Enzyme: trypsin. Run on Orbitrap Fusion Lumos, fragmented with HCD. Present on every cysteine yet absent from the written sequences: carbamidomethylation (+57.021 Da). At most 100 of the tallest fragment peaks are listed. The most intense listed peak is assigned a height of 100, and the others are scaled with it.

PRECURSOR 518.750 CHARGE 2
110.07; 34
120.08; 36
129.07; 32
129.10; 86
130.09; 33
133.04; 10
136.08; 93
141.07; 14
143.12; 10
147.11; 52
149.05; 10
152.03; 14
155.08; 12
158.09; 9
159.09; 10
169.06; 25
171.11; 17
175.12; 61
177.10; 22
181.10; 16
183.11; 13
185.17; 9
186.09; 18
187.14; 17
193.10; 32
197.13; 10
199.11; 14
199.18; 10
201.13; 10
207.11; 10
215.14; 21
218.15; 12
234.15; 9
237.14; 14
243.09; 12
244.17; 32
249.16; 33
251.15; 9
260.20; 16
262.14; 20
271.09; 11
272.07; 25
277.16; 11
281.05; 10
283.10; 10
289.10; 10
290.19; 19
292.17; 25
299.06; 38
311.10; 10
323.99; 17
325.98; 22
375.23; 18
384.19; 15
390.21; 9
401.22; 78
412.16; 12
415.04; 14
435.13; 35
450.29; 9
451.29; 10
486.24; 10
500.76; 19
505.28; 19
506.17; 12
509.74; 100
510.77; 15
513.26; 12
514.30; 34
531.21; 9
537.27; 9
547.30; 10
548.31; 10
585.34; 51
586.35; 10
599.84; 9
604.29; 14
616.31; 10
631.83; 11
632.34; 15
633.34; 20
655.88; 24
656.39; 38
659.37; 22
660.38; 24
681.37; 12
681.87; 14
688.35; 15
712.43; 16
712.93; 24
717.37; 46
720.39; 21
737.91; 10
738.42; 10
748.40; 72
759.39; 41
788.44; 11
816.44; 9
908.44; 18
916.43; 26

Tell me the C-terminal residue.
Arginine, i.e. R.

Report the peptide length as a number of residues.
Residue count: 8.

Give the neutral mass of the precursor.
M = (m/z − 1.00728) × 2 = 1035.485 Da.

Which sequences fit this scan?
QCYALPER
Assignment confidence: 0.99

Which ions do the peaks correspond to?
509.74 [precursor-H2O++]; 136.08 [imm Y]; 401.22 [y3]; 748.40 [y6]; 175.12 [y1]; 585.34 [y5]; 435.13 [b3-NH3]; 514.30 [y4]; 272.07 [b2-NH3]; 384.19 [y3-NH3]; 506.17 [b4-NH3]; 271.09 [b2-H2O]; 133.04 [imm C(cam)]; 289.10 [b2]; 158.09 [y1-NH3]

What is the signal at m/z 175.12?
The ion observed at m/z 175.12 is y1. It represents the last residue (R), charge 1+.

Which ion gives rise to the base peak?
m/z 509.74 corresponds to precursor-H2O++, i.e. the whole peptide after loss of water.